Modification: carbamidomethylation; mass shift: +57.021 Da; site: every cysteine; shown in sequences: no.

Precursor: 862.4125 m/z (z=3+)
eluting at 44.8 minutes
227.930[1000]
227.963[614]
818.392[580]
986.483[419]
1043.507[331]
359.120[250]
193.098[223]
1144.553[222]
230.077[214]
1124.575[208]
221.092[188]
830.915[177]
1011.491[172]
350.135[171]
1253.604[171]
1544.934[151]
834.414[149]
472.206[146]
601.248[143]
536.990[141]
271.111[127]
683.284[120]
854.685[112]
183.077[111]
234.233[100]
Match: GYEASVDTLTFSAVTGPAPSEEAGTK
Certainty: toss-up, 60%
Also possible: n/a
What each peak is: 818.392 = y8, 986.483 = y10, 1043.507 = y11, 1144.553 = y12, 221.092 = b2, 350.135 = b3, 193.098 = a2

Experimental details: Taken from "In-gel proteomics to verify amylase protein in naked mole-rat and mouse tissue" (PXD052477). Species in the dataset: Mus musculus and Heterocephalus glaber. Sample details: extract: in-gel tryptic digest. The proteins underwent trypsin digestion. MS/MS on Orbitrap Exploris 480, fragmentation by HCD.